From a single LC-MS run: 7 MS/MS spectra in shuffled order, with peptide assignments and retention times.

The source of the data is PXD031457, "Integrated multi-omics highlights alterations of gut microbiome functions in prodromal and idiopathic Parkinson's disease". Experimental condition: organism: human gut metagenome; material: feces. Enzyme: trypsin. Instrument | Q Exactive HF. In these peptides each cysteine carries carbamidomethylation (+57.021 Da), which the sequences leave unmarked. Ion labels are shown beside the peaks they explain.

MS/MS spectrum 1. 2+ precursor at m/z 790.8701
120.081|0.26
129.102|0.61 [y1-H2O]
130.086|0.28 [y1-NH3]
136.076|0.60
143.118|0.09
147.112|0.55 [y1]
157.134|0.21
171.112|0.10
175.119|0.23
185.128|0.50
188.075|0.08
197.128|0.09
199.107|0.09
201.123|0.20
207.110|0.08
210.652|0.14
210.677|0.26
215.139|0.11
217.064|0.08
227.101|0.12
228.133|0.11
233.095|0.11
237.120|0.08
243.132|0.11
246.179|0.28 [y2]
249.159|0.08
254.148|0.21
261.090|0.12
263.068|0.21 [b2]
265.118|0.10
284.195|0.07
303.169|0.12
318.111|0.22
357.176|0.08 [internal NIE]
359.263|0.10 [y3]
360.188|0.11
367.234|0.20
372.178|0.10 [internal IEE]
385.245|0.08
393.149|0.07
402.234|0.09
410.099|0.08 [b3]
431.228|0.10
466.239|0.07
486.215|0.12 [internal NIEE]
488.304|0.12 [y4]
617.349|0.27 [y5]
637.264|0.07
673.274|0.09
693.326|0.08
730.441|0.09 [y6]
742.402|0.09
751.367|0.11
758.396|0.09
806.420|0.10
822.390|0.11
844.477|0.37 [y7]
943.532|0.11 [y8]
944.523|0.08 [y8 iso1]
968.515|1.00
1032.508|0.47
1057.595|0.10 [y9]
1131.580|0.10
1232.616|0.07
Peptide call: M(+15.99)DM(+15.99)NNVNIEEIVK
Certainty: confident
Retention time: 75.8 min

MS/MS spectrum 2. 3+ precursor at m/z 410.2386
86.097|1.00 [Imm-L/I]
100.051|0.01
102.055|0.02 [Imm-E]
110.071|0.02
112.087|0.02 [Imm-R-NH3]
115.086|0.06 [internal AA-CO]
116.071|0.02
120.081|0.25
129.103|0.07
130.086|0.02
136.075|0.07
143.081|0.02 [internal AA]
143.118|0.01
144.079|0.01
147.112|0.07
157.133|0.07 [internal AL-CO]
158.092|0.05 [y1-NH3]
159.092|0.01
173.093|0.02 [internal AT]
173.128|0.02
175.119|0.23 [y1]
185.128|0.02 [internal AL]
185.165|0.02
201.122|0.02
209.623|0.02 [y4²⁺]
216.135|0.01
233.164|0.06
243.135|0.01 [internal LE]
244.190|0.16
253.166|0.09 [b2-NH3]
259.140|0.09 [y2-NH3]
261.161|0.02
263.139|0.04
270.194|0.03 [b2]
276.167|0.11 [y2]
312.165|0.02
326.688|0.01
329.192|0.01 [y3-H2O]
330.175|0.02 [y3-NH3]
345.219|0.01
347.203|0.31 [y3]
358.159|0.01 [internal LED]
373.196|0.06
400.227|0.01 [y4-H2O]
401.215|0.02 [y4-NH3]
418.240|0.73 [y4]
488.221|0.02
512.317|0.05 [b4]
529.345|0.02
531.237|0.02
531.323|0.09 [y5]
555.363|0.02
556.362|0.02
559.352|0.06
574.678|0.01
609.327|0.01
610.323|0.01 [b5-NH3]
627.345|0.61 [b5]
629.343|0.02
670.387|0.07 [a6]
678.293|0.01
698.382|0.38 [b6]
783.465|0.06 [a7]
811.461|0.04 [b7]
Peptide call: LRLEDALAATR
Certainty: confident
Retention time: 73.3 min

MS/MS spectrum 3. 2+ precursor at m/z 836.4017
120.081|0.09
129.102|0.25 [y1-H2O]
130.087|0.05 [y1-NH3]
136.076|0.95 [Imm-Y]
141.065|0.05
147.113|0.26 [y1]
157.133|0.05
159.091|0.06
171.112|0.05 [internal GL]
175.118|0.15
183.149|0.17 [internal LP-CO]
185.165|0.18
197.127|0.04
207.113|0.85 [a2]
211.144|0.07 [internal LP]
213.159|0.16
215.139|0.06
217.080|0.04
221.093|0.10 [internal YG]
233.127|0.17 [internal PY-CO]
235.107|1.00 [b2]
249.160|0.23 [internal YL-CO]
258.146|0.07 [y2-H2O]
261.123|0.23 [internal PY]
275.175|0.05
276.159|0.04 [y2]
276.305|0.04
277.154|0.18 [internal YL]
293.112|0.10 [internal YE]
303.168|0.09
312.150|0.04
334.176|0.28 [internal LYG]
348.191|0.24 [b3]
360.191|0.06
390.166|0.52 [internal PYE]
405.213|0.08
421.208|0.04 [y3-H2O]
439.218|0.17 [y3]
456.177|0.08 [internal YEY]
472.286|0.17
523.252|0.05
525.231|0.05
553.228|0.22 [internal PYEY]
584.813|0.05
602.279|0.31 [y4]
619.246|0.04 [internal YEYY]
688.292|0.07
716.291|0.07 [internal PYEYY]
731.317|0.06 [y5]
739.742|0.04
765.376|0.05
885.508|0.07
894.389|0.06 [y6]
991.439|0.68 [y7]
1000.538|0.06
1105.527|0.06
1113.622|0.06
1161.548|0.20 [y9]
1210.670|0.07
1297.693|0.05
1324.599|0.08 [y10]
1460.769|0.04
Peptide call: AYLYGLPYEYYEK
Certainty: confident
Retention time: 96.7 min

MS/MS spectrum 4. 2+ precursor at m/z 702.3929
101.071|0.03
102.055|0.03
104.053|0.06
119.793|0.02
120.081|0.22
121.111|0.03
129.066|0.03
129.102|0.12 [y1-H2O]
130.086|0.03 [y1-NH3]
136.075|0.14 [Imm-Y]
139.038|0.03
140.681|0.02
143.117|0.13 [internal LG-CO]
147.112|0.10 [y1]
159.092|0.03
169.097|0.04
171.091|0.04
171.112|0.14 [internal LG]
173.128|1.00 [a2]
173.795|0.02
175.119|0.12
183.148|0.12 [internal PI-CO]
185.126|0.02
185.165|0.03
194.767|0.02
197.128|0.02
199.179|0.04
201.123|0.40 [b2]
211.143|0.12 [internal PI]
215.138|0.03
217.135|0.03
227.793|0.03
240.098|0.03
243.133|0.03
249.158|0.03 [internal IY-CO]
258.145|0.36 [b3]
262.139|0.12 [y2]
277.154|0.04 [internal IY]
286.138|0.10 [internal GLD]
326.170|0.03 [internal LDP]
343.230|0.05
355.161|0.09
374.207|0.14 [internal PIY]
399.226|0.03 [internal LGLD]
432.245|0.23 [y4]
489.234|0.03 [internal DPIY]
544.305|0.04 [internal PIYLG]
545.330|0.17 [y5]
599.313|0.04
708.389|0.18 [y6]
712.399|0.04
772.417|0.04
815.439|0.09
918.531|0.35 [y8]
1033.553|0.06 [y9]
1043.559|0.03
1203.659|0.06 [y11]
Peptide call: SLGLDPIYLGIDK
Certainty: confident
Retention time: 103.8 min

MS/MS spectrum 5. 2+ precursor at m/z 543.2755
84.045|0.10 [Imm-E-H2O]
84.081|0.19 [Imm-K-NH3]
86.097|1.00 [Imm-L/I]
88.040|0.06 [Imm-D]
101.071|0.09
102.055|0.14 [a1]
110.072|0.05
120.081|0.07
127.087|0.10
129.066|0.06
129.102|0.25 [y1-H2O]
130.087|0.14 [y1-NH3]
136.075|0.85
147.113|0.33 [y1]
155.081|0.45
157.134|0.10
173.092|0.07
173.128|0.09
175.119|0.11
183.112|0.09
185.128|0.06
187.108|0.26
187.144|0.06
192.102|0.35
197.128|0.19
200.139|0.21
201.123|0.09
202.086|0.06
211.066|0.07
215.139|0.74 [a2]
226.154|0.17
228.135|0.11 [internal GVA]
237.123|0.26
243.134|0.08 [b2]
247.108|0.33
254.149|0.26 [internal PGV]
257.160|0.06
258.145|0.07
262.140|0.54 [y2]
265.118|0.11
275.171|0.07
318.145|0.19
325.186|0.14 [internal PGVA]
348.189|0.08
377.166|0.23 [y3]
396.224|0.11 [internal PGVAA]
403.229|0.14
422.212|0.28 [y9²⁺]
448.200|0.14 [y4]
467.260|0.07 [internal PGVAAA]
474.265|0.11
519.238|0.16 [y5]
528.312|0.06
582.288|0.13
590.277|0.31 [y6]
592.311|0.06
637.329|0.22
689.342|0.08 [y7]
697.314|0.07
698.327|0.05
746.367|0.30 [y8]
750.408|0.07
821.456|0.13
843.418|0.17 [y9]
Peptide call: ELPGVAAADDK
Certainty: confident
Retention time: 42.3 min

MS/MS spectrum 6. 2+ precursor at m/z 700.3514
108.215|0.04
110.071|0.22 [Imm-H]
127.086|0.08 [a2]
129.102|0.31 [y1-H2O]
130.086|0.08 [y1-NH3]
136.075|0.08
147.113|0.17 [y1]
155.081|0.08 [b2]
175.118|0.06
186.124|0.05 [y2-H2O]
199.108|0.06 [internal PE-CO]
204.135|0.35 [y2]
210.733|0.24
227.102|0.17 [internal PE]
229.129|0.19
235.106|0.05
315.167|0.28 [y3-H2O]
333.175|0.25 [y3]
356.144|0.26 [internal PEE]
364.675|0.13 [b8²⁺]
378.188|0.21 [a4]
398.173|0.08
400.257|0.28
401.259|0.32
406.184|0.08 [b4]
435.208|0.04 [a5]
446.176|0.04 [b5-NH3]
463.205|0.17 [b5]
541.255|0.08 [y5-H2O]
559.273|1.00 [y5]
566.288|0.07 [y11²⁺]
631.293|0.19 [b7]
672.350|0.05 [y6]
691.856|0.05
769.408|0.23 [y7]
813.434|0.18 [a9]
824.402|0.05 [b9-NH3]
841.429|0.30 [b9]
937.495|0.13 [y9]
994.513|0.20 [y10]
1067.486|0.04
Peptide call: GPNHGPAPIPEEGK
Certainty: confident
Retention time: 36.7 min

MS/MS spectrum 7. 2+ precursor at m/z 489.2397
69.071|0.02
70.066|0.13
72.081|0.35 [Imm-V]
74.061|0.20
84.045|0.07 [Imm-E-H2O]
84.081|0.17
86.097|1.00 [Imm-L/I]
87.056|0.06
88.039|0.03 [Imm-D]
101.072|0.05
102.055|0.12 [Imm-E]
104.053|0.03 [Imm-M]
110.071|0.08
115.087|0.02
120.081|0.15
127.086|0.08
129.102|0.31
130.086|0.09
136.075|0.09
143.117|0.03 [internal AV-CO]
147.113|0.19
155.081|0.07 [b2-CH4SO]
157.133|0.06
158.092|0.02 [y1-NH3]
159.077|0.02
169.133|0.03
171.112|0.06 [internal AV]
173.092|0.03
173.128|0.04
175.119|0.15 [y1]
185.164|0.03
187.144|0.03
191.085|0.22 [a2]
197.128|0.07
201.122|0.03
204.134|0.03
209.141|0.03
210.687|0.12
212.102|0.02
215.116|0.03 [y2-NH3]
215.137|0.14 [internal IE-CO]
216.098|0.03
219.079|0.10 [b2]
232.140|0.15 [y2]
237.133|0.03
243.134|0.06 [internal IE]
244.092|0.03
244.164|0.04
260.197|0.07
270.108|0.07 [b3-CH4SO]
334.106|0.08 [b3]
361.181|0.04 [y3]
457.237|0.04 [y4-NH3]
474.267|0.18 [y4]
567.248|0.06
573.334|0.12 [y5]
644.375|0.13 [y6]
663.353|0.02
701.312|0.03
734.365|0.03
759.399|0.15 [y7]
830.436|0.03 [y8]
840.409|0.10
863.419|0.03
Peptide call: M(+15.99)ADAVIEGR
Certainty: confident
Retention time: 34.8 min